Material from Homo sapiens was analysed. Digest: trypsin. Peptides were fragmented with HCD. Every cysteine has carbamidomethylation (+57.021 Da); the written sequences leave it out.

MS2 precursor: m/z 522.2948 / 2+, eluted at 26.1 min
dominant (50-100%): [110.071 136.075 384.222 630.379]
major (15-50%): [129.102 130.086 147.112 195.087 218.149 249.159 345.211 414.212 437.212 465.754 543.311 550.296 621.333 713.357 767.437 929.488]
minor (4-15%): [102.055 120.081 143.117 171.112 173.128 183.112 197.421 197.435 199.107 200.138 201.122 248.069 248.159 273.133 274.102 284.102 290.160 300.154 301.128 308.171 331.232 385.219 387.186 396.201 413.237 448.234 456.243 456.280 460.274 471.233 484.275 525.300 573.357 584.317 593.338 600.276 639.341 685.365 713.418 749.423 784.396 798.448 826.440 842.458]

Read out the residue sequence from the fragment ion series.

Precursor m/z = 522.2948, charge = 2+, neutral mass = 1042.575 Da.

The y ladder begins at 19.018 (water plus a proton) and is read from the C-terminus:
y1 147.112: +128.094 = K
y2 218.149: +71.037 = A
y3 331.232: +113.083 = L/I
y4 460.274: +129.042 = E
y5 573.357: +113.083 = L/I
y6 630.379: +57.022 = G
y7 767.437: +137.058 = H
Spacing between the final y ion and MH+: 276.15 = a gap (could be L/I + Y, in either order)

b series, read from the N-terminus, beginning at a proton (1.007):
b ion 414.212: +413.205 = an open gap
b ion 471.233: +57.021 = G
b ion 584.317: +113.084 = L/I
b ion 713.357: +129.040 = E
b ion 826.440: +113.083 = L/I
Interval from the last b ion to the full peptide (MH+ less H2O): 199.13 = a gap (could be A + K, in either order)

These singly charged ions give only part of the sequence: <276.15>HGLELAK. Mass does not tell L from I, so L stands for either.

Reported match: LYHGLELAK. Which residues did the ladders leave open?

276.15 = LY (calculated 276.147)
Peptide mass: 1042.581 Da (calculated).

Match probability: 99%
Annotation: {"y7++": 384.22, "Imm-H": 110.07, "y6": 630.38, "Imm-Y": 136.08, "y7": 767.44, "y1": 147.11, "y1-H2O": 129.10, "a2": 249.16, "y1-NH3": 130.09, "int(HGLE)": 437.21, "b6": 713.36, "y2": 218.15, "b3": 414.21, "y8++": 465.75, "int(HG)": 195.09, "int(GLE)": 300.15, "int(YH)": 301.13, "y3": 331.23, "y2-NH3": 201.12, "int(GL)": 171.11, "b3-H2O": 396.20, "b7": 826.44, "int(HGL)": 308.17, "b4": 471.23, "Imm-E": 102.06, "y5": 573.36, "y4": 460.27, "b5": 584.32, "int(GLEL)": 413.24, "int(GL-CO)": 143.12, "y2-H2O": 200.14, "int(YH-CO)": 273.13, "y7-H2O": 749.42, "a7": 798.45, "a6": 685.37}